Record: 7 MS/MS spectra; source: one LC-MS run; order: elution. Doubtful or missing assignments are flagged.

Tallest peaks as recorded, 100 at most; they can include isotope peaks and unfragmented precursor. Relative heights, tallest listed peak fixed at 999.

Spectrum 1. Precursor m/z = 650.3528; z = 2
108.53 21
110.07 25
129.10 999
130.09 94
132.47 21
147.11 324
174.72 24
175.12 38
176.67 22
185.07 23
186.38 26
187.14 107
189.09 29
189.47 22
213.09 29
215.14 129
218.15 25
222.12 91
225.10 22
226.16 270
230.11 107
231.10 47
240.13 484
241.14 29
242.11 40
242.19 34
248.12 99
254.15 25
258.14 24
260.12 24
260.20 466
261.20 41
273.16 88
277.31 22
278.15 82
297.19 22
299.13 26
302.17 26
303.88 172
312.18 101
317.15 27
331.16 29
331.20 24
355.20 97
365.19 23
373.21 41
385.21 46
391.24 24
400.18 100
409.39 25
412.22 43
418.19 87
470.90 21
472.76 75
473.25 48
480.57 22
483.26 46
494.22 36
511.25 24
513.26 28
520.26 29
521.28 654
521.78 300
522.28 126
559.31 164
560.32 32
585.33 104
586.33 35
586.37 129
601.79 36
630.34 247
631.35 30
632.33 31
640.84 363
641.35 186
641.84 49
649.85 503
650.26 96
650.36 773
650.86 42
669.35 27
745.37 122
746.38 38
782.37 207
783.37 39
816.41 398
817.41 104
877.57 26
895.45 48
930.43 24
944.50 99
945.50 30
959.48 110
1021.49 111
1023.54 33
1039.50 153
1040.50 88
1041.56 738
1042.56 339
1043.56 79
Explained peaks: y1 at 147.11; y2 at 260.20; y5 at 559.31; y6 at 630.34; y7 at 745.37; y8 at 816.41; y9 at 944.50; y9++ at 472.76; y10 at 1041.56; y10++ at 521.28; y11++ at 585.33; b2 at 258.14; b3 at 355.20; b6 at 669.35; b10 at 1039.50; b10++ at 520.26; y1-H2O at 129.10; y1-NH3 at 130.09; y2-H2O at 242.19; y10-H2O at 1023.54; b2-H2O at 240.13; b10-H2O at 1021.49; b10-H2O++ at 511.25; parent-H2O++ at 640.84; parent++ at 649.85; int. KP at 226.16; int. PKA at 297.19; int. PKAD at 412.22; int. PKADA at 483.26; b2-H2O isotope at 241.14; y2 isotope at 261.20; y9++ isotope at 473.25; y10++ isotope at 521.78; y10++ 2nd isotope at 522.28; y5 isotope at 560.32; y6 isotope at 631.35; parent-H2O++ isotope at 641.35; parent-H2O++ 2nd isotope at 641.84; parent++ isotope at 650.36; parent++ 2nd isotope at 650.86; y7 isotope at 746.38; y8 isotope at 817.41; y9 isotope at 945.50; b10 isotope at 1040.50; y10 isotope at 1042.56; y10 2nd isotope at 1043.56
Likeliest peptide: EKPKADAPSDLK picked at isotope +1 (very strong)

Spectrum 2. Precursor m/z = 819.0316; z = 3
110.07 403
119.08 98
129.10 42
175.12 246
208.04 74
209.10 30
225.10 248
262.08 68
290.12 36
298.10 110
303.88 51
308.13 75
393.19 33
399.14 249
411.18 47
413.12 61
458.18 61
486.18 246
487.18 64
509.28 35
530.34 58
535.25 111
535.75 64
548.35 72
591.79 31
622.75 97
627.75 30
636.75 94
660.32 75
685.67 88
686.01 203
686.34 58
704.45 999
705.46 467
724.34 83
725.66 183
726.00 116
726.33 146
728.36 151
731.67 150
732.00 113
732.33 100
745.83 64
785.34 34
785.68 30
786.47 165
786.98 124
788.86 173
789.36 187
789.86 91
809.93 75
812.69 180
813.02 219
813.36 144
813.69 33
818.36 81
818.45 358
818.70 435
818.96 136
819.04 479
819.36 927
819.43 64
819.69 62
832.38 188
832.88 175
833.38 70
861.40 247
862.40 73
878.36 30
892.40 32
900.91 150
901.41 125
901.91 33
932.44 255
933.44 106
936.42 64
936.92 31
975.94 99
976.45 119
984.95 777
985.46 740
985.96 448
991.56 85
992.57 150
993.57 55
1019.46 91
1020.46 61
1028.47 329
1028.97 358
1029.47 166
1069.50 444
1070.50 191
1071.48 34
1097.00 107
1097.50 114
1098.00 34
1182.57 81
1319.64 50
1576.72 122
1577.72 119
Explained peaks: y1 at 175.12; y5 at 724.34; y6 at 861.40; y7 at 932.44; y8 at 1069.50; y8++ at 535.25; y9 at 1182.57; y9++ at 591.79; y10 at 1319.64; y10++ at 660.32; y12 at 1576.72; y12++ at 788.86; y13++ at 832.38; y14++ at 900.91; y15++ at 936.42; y16++ at 984.95; y17++ at 1028.47; y18++ at 1097.00; y18+++ at 731.67; b2 at 262.08; b3 at 399.14; b4 at 486.18; b8 at 878.36; b11++ at 636.75; y14-NH3++ at 892.40; y16-H2O++ at 975.94; y17-H2O++ at 1019.46; b11-H2O++ at 627.75; a4 at 458.18; parent-H2O+++ at 812.69; parent+++ at 818.70; int. AH at 209.10; int. HS at 225.10; int. C(cam)H at 298.10; int. HSPA at 393.19; int. C(cam)HI at 411.18; imm. H at 110.07; b4 isotope at 487.18; y8++ isotope at 535.75; y18+++ isotope at 732.00; y12++ isotope at 789.36; y12++ 2nd isotope at 789.86; parent-H2O+++ isotope at 813.02; parent-H2O+++ 2nd isotope at 813.36; parent-H2O+++ 3rd isotope at 813.69; y13++ isotope at 832.88; y6 isotope at 862.40; y14++ isotope at 901.41; y14++ 2nd isotope at 901.91; y7 isotope at 933.44; y15++ isotope at 936.92; y16-H2O++ isotope at 976.45; y16++ isotope at 985.46; y16++ 2nd isotope at 985.96; y17++ isotope at 1028.97; y17++ 2nd isotope at 1029.47; y8 isotope at 1070.50; y18++ isotope at 1097.50; y18++ 2nd isotope at 1098.00; y12 isotope at 1577.72
Likeliest peptide: TC(cam)HSPAHSPC(cam)HIHAHC(cam)LFER picked at isotope +1 (very strong)

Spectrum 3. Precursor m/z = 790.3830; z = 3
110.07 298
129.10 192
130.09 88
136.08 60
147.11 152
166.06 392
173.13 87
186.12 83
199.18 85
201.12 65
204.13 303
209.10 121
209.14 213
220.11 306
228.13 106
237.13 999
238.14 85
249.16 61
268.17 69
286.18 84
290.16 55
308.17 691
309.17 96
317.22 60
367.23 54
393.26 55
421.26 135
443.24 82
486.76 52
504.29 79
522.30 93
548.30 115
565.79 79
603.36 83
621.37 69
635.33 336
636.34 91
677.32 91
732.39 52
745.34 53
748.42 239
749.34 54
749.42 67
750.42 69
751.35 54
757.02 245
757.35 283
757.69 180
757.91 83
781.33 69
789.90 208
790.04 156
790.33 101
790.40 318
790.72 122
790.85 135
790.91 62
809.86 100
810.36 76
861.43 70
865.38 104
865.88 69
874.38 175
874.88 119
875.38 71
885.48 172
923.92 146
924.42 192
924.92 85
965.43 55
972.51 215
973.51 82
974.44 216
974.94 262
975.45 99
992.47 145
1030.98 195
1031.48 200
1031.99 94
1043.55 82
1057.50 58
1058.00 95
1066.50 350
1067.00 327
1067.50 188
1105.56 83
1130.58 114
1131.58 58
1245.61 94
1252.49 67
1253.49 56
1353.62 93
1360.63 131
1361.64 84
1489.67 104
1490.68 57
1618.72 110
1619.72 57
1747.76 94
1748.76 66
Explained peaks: y1 at 147.11; y2 at 204.13; y3 at 317.22; y6 at 548.30; y7 at 635.33; y8 at 748.42; y9 at 885.48; y9++ at 443.24; y10 at 972.51; y10++ at 486.76; y11 at 1043.55; y12 at 1130.58; y12++ at 565.79; y13 at 1245.61; y14 at 1360.63; y15 at 1489.67; y15++ at 745.34; y16 at 1618.72; y16++ at 809.86; y17 at 1747.76; y17++ at 874.38; y18++ at 923.92; y19++ at 974.44; y20++ at 1030.98; y21++ at 1066.50; y22+++ at 757.02; b2 at 237.13; b3 at 308.17; b4 at 421.26; b5 at 522.30; b6 at 621.37; b7 at 750.42; y1-H2O at 129.10; y1-NH3 at 130.09; y2-H2O at 186.12; y17-H2O++ at 865.38; y19-H2O++ at 965.43; y21-H2O++ at 1057.50; y21-NH3++ at 1058.00; b3-H2O at 290.16; b5-H2O at 504.29; b6-H2O at 603.36; a2 at 209.14; a4 at 393.26; int. TV-CO at 173.13; int. TV at 201.12; int. HA at 209.10; int. ALT-H2O at 268.17; int. ALT at 286.18; imm. H at 110.07; b2 isotope at 238.14; b3 isotope at 309.17; y7 isotope at 636.34; y8 isotope at 749.42; y22+++ isotope at 757.35; y22+++ 2nd isotope at 757.69; y16++ isotope at 810.36; y17-H2O++ isotope at 865.88; y17++ isotope at 874.88; y17++ 2nd isotope at 875.38; y18++ isotope at 924.42; y18++ 2nd isotope at 924.92; y10 isotope at 973.51; y19++ isotope at 974.94; y19++ 2nd isotope at 975.45; y20++ isotope at 1031.48; y20++ 2nd isotope at 1031.99; y21++ isotope at 1067.00; y21++ 2nd isotope at 1067.50; y12 isotope at 1131.58; y14 isotope at 1361.64; y15 isotope at 1490.68; y16 isotope at 1619.72; y17 isotope at 1748.76
Likeliest peptide: VHALTVEEEDDSASHLSGSSLGK picked at isotope +1 (very strong)

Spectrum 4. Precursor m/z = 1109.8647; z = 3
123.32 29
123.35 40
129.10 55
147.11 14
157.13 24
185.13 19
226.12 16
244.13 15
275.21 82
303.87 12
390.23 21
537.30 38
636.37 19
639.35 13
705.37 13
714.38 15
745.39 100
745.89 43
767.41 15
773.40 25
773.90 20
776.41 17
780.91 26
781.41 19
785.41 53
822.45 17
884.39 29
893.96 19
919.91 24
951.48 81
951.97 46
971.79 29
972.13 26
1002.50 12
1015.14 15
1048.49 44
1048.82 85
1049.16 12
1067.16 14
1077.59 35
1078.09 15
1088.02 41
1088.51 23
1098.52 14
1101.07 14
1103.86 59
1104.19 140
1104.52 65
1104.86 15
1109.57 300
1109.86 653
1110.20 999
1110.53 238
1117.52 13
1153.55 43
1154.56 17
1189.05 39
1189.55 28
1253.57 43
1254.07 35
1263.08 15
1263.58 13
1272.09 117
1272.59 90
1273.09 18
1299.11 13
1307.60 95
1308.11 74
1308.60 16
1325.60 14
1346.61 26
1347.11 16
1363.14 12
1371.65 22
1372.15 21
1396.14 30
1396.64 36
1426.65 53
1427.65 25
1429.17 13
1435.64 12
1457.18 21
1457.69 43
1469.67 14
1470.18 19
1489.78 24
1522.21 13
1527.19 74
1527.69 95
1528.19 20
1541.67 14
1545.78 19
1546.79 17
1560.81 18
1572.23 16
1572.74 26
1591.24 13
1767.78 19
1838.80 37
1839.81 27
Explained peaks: y1 at 147.11; y2 at 275.21; y3 at 390.23; y4 at 537.30; y5 at 636.37; y6 at 822.45; y9 at 1153.55; y11 at 1325.60; y12 at 1426.65; y13 at 1541.67; y15 at 1767.78; y15++ at 884.39; y16 at 1838.80; y16++ at 919.91; y23++ at 1272.09; y24++ at 1307.60; y25++ at 1371.65; y27++ at 1457.18; y29++ at 1572.23; y29+++ at 1048.49; b2 at 185.13; b7 at 714.38; b8 at 785.41; b13++ at 639.35; b15 at 1489.78; b15++ at 745.39; b16 at 1560.81; b16++ at 780.91; b18++ at 893.96; b22++ at 1088.02; b24++ at 1189.05; b25++ at 1253.57; b26++ at 1346.61; b27++ at 1396.14; b28++ at 1469.67; b29++ at 1527.19; b30++ at 1591.24; y1-H2O at 129.10; y23-H2O++ at 1263.08; y25-NH3++ at 1363.14; b8-H2O at 767.41; a2 at 157.13; parent-H2O+++ at 1103.86; parent-NH3+++ at 1104.19; parent+++ at 1109.86; int. DK at 244.13; b15++ isotope at 745.89; b16++ isotope at 781.41; y29+++ isotope at 1048.82; y29+++ 2nd isotope at 1049.16; b22++ isotope at 1088.51; parent-NH3+++ isotope at 1104.52; parent-NH3+++ 2nd isotope at 1104.86; parent+++ isotope at 1110.20; parent+++ 2nd isotope at 1110.53; y9 isotope at 1154.56; b24++ isotope at 1189.55; b25++ isotope at 1254.07; y23-H2O++ isotope at 1263.58; y23++ isotope at 1272.59; y23++ 2nd isotope at 1273.09; y24++ isotope at 1308.11; y24++ 2nd isotope at 1308.60; b26++ isotope at 1347.11; y25++ isotope at 1372.15; b27++ isotope at 1396.64; y12 isotope at 1427.65; y27++ isotope at 1457.69; b28++ isotope at 1470.18; b29++ isotope at 1527.69; b29++ 2nd isotope at 1528.19; y29++ isotope at 1572.74; y16 isotope at 1839.81
Likeliest peptide: AITQ(deam)GNKAPARPAPDAPEDTGDSDEWVFDKK (moderate) / AITQGN(deam)KAPARPAPDAPEDTGDSDEWVFDKK (very weak)
Too few site-determining ions to place the modification firmly.

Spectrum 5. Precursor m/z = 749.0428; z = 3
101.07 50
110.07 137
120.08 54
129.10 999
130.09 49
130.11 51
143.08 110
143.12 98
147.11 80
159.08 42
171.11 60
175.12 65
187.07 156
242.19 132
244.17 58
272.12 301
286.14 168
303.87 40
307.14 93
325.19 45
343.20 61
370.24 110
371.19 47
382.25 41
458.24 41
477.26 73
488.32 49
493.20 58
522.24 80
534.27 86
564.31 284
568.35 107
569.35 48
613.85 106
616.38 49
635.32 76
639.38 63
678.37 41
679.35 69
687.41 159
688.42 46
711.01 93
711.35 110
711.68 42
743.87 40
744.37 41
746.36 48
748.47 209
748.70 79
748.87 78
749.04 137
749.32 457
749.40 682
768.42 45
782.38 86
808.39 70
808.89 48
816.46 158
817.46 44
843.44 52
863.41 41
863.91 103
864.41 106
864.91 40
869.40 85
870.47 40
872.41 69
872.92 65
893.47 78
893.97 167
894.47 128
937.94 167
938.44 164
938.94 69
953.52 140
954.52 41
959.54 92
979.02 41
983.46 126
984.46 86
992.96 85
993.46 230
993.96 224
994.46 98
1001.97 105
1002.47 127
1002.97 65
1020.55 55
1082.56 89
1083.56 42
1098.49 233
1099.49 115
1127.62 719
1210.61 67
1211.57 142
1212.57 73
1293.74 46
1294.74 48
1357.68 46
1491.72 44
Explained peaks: y1 at 175.12; y4 at 488.32; y5 at 616.38; y6 at 687.41; y7 at 816.46; y8 at 953.52; y8++ at 477.26; y9 at 1082.56; y10 at 1210.61; y11 at 1357.68; y11++ at 679.35; y12++ at 743.87; y13++ at 808.39; y14++ at 872.41; y15++ at 937.94; y16++ at 1001.97; y17+++ at 711.01; b2 at 242.19; b3 at 370.24; y14-H2O++ at 863.41; y14-NH3++ at 863.91; y16-H2O++ at 992.96; y16-NH3++ at 993.46; parent+++ at 748.70; imm. Q at 101.07; imm. H at 110.07; imm. F at 120.08; y6 isotope at 688.42; y17+++ isotope at 711.35; y17+++ 2nd isotope at 711.68; y12++ isotope at 744.37; parent+++ isotope at 749.04; y13++ isotope at 808.89; y7 isotope at 817.46; y14-NH3++ isotope at 864.41; y14-NH3++ 2nd isotope at 864.91; y14++ isotope at 872.92; y15++ isotope at 938.44; y15++ 2nd isotope at 938.94; y8 isotope at 954.52; y16-NH3++ isotope at 993.96; y16-NH3++ 2nd isotope at 994.46; y16++ isotope at 1002.47; y16++ 2nd isotope at 1002.97; y9 isotope at 1083.56
Likeliest peptide: LKQMQEEFQEHEAQLLSR picked at isotope +1 (very strong)

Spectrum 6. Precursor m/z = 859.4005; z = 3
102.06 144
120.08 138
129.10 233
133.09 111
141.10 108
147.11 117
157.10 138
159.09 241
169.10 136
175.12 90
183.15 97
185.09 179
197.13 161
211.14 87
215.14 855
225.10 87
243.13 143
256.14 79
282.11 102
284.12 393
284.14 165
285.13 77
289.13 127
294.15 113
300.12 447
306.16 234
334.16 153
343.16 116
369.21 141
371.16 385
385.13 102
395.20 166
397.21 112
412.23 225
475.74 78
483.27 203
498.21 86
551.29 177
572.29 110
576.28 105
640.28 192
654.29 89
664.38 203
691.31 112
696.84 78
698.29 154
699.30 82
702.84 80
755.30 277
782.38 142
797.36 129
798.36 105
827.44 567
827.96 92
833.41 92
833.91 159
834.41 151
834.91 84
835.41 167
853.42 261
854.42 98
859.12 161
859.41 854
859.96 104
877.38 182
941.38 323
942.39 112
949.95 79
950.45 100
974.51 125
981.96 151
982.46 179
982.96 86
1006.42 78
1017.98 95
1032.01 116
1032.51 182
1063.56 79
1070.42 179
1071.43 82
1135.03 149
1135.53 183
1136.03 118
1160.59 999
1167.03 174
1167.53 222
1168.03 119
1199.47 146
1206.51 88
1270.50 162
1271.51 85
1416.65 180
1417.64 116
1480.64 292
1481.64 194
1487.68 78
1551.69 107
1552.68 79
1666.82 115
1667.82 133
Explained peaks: y1 at 147.11; y2 at 294.15; y3 at 395.20; y5 at 640.28; y6 at 755.30; y7 at 941.38; y8 at 1070.42; y9 at 1199.47; y10 at 1270.50; y12 at 1480.64; y13 at 1551.69; y16++ at 981.96; y20++ at 1167.03; b2 at 243.13; y1-H2O at 129.10; y5-CH4SO at 576.28; y6-CH4SO at 691.31; y7-CH4SO at 877.38; y8-CH4SO at 1006.42; y10-CH4SO at 1206.51; y12-CH4SO at 1416.65; y13-CH4SO at 1487.68; y16-CH4SO++ at 949.95; y20-CH4SO++ at 1135.03; a1 at 102.06; a2 at 215.14; int. PSD-H2O at 282.11; int. DAP at 284.12; int. PSD at 300.12; int. PSDA at 371.16; int. PWK at 412.23; int. APWK at 483.27; int. PSDAPW at 654.29; imm. W at 159.09; int. DAP isotope at 285.13; y7 isotope at 942.39; y16-CH4SO++ isotope at 950.45; y16++ isotope at 982.46; y16++ 2nd isotope at 982.96; y8 isotope at 1071.43; y20-CH4SO++ isotope at 1135.53; y20-CH4SO++ 2nd isotope at 1136.03; y20++ isotope at 1167.53; y20++ 2nd isotope at 1168.03; y10 isotope at 1271.51; y12-CH4SO isotope at 1417.64; y12 isotope at 1481.64; y13 isotope at 1552.68
Likeliest peptide: EIPSDAPWKAPLAEEWDNMTM(ox)K picked at isotope +1 (very strong)

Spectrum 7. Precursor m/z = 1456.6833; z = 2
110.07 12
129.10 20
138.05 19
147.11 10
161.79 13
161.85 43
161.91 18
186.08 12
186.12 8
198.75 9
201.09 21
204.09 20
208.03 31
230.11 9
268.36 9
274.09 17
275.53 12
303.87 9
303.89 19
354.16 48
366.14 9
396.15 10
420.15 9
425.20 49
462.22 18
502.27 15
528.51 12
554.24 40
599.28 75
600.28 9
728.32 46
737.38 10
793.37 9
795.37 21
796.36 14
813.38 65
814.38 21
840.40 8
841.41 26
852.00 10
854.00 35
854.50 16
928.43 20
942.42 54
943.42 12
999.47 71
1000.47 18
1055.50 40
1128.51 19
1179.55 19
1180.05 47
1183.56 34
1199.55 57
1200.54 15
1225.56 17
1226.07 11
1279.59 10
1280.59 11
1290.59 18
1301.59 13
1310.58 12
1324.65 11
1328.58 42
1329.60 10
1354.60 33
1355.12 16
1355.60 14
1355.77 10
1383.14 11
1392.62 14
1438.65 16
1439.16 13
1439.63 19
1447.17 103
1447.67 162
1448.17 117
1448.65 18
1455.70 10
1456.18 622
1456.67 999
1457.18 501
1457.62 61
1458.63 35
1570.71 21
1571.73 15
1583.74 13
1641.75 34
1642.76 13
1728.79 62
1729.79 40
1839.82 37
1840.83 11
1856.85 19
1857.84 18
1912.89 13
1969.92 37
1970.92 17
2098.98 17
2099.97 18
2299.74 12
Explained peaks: y1 at 147.11; y4 at 462.22; y5 at 599.28; y6 at 728.32; y7 at 841.41; y8 at 928.43; y9 at 999.47; y10 at 1128.51; y11 at 1199.55; y12 at 1328.58; y14 at 1570.71; y15 at 1641.75; b23++ at 1290.59; y1-H2O at 129.10; y2-H2O at 186.12; y12-H2O at 1310.58; y13-H2O at 1439.63; parent++ at 1456.67; int. EHE at 396.15; imm. H at 110.07; y5 isotope at 600.28; y9 isotope at 1000.47; y11 isotope at 1200.54; y12 isotope at 1329.60; parent++ isotope at 1457.18; y15 isotope at 1642.76
Likeliest peptide: QVEQ(deam)EKSELQAALEEAEASLEHEEGK (weak) / QVEQEKSELQ(deam)AALEEAEASLEHEEGK (very weak) / Q(deam)VEQEKSELQAALEEAEASLEHEEGK (very weak)

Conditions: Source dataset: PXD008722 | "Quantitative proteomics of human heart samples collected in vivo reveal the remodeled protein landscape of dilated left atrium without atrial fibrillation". The material is from Homo sapiens. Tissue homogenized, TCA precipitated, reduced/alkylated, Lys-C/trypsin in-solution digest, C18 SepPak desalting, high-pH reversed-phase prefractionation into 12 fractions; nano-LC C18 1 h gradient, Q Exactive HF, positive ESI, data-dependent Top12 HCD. The sample: material: right atrium biopsy; clinical group: mitral valve regurgitation; fraction: 7. Protein cleavage by trypsin. Fragment ions were generated by HCD.